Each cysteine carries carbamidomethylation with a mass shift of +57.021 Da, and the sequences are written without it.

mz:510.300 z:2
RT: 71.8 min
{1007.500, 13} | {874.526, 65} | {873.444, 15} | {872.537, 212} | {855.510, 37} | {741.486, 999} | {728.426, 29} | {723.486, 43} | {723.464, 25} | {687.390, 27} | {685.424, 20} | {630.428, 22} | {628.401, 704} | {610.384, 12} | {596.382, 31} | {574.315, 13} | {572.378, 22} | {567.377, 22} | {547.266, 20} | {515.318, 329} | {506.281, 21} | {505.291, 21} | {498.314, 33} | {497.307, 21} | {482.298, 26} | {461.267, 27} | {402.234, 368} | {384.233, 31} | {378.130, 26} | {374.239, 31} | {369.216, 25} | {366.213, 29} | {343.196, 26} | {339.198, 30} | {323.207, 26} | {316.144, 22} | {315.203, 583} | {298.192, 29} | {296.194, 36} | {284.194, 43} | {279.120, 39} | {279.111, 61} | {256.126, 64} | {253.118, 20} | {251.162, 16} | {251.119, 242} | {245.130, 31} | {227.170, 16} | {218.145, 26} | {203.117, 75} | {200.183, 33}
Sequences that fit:
* FMILLSPAK 99%
Elemental formula: C49H82N10O11S | Matched intensity: 78% | Bonds covered: 6 of 8 | Order taken from the database: P7-K9
Marked peaks: internal MI = 245.130, a2 = 251.119, b2 = 279.120, y3 = 315.203, internal LSPA = 369.216, y4 = 402.234, y5-H2O = 497.307, b4 = 505.291, y5 = 515.318, y6-H2O = 610.384, y6 = 628.401, b6-H2O = 687.390, y7-H2O = 723.486, y7 = 741.486, y8-NH3 = 855.510, y8 = 872.537

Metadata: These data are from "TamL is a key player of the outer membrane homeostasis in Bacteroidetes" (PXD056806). Taxon: Flavobacterium johnsoniae. Sample details: medium: CYE medium. Peptides were produced with trypsin as the protease. Spectrometer: timsTOF Pro.